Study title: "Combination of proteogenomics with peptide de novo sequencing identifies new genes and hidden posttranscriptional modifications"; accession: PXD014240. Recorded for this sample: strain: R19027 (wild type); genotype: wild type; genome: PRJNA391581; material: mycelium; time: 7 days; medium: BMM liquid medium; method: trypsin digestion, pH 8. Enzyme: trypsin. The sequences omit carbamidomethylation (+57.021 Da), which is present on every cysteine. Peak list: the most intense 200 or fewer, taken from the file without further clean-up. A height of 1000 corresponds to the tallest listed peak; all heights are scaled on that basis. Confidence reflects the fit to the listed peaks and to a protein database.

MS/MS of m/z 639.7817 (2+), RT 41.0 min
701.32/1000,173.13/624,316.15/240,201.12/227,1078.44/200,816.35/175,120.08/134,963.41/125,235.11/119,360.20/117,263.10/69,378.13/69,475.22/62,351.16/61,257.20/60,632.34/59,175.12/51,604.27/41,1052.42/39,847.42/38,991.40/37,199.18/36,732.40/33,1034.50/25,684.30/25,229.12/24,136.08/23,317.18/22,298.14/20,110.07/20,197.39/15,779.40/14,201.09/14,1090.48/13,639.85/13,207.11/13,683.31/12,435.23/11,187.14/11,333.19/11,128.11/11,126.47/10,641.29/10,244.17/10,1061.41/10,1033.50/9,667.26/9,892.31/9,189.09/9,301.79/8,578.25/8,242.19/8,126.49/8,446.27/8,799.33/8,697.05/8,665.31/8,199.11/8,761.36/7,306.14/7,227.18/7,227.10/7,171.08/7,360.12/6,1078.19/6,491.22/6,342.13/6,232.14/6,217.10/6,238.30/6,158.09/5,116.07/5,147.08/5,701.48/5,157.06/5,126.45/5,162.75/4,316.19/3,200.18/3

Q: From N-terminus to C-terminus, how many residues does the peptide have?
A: 11 residues long.

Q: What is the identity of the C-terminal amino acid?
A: That is arginine (R).

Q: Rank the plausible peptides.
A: {"SLDFDPEDANR": 0.99}

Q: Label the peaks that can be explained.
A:
- 701.32: y6
- 173.13: a2
- 316.15: b3
- 201.12: b2
- 1078.44: y9
- 816.35: y7
- 120.08: F immonium
- 963.41: y8
- 235.11: int. DF-CO
- 360.20: y3
- 263.10: int. DF
- 378.13: int. DFD
- 475.22: y4
- 351.16: y6++
- 175.12: y1
- 604.27: y5
- 684.30: y6-NH3
- 229.12: int. LD
- 298.14: b3-H2O
- 683.31: y6-H2O
- 1061.41: y9-NH3
- 578.25: b5
- 799.33: y7-NH3
- 199.11: int. PE-CO
- 227.10: int. PE
- 491.22: int. LDFD
- 342.13: int. DPE
- 158.09: y1-NH3

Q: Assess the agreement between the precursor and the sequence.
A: By calculation the m/z is 639.7835, which means an error of -2.8 ppm.

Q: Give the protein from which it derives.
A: Guanine nucleotide-exchange factor SEC12 (SMACR_06448, A0A8S8ZIM4), residues 17 to 27.

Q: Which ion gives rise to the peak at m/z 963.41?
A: mz=963.41; ion=y8; description=the last 8 residues (FDPEDANR), charge 1+